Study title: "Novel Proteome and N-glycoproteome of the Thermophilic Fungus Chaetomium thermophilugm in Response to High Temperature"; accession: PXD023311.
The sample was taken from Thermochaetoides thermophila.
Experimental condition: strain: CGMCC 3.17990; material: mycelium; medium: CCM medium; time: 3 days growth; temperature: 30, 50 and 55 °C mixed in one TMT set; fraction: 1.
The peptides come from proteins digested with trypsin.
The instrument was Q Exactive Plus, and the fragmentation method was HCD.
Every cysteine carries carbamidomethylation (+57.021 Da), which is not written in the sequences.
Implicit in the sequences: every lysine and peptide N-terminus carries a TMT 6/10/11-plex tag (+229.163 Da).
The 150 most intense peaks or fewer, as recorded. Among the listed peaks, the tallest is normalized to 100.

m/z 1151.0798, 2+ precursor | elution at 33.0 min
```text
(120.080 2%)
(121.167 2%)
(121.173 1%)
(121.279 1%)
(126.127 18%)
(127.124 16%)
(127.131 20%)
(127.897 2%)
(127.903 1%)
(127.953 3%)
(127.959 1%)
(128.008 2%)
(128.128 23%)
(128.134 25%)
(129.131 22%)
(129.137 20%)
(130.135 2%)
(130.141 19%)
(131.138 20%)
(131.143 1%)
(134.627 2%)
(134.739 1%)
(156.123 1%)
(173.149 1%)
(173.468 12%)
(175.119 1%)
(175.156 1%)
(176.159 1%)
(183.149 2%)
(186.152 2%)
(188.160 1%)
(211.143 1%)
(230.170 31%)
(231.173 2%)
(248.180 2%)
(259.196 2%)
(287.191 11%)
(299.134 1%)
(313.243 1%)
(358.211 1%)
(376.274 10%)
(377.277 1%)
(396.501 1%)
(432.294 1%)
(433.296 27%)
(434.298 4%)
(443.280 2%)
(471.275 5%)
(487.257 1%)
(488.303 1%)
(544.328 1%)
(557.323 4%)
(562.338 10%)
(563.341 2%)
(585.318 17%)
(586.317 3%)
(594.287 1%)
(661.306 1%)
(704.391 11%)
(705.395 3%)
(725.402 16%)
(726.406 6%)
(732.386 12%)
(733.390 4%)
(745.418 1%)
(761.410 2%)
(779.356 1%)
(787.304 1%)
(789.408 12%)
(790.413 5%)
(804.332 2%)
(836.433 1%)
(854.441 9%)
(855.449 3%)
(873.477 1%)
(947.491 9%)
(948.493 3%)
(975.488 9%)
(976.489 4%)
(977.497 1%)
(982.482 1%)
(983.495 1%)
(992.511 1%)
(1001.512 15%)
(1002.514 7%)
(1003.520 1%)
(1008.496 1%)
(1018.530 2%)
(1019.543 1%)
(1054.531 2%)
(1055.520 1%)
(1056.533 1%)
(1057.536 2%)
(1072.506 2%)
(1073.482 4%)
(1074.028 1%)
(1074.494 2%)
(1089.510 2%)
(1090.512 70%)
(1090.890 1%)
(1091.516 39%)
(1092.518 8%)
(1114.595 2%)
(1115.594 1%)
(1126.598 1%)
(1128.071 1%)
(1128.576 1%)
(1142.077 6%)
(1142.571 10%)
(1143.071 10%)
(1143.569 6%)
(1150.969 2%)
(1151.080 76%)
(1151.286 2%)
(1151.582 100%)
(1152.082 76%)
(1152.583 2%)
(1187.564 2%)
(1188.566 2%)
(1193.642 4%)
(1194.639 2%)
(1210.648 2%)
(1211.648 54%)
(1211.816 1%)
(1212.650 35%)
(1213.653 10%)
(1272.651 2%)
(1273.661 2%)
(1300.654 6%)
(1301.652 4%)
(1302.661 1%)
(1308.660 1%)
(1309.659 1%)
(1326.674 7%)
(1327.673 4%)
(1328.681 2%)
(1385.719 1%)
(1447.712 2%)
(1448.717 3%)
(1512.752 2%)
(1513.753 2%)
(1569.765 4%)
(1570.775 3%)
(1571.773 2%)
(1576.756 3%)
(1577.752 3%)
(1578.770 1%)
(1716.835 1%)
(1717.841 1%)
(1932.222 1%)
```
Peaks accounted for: imm(F) 120.080, reporter ion 126.127, reporter ion 127.124, reporter ion 127.131, reporter ion 128.128, reporter ion 128.134, reporter ion 129.131, reporter ion 129.137, reporter ion 130.135, reporter ion 130.141, reporter ion 131.138, reporter ion 131.143, internal PI-CO 183.149, internal PI 211.143, intact tag 230.170, intact tag isotope 231.173, a1 259.196, b1 287.191, internal PSN 299.134, internal PIF 358.211, y1 376.274, y1 isotope 377.277, y2 433.296, y2 isotope 434.298, a3 443.280, b3 471.275, internal PIFE 487.257, y3-H2O 544.328, a4 557.323, y3 562.338, y3 isotope 563.341, b4 585.318, b4 isotope 586.317, a5 704.391, a5 isotope 705.395, y4 725.402, y4 isotope 726.406, b5 732.386, b5 isotope 733.390, a6 761.410, internal PIFEYE 779.356, b6 789.408, b6 isotope 790.413, y5-H2O 836.433, y5 854.441, y5 isotope 855.449, a7 947.491, a7 isotope 948.493, b7 975.488, b7 isotope 976.489, b7 2nd isotope 977.497, y6-H2O 983.495, y6 1001.512, y6 isotope 1002.514, y6 2nd isotope 1003.520, b8-H2O 1072.506, b8-NH3 1073.482, b8-NH3 isotope 1074.494, b8 1090.512, b8 isotope 1091.516, b8 2nd isotope 1092.518, y7 1114.595, y7 isotope 1115.594, precursor-H2O++ 1142.077, precursor-NH3++ 1142.571, precursor-NH3++ isotope 1143.071, precursor-NH3++ 2nd isotope 1143.569, precursor++ 1151.080, precursor++ isotope 1151.582, precursor++ 2nd isotope 1152.082, precursor++ 3rd isotope 1152.583, b9 1187.564, b9 isotope 1188.566, y8-H2O 1193.642, y8-H2O isotope 1194.639, y8 1211.648, y8 isotope 1212.650, y8 2nd isotope 1213.653, a10 1272.651, a10 isotope 1273.661, b10 1300.654, b10 isotope 1301.652, b10 2nd isotope 1302.661, y9-H2O 1308.660, y9-H2O isotope 1309.659, y9 1326.674, y9 isotope 1327.673, y9 2nd isotope 1328.681, b11 1447.712, b11 isotope 1448.717, y10 1512.752, y10 isotope 1513.753, y11 1569.765, y11 isotope 1570.775, y11 2nd isotope 1571.773, b12 1576.756, b12 isotope 1577.752, y12 1716.835, y12 isotope 1717.841
First choice: GPSNFGWDPIFEYEGK
P(correct): 99%
Chemical formula: C103[13C]8H155N21[15N]2O30
Calculated mass: 2300.1519 Da
Error: -3.0 ppm
Share of listed intensity explained: 93%
Protein match: Inosine triphosphate pyrophosphatase (CTHT_0028050, G0S7G4)
Residues: 139-154
Organism: Chaetomium thermophilum
Order not shown by the fragments: P2-S3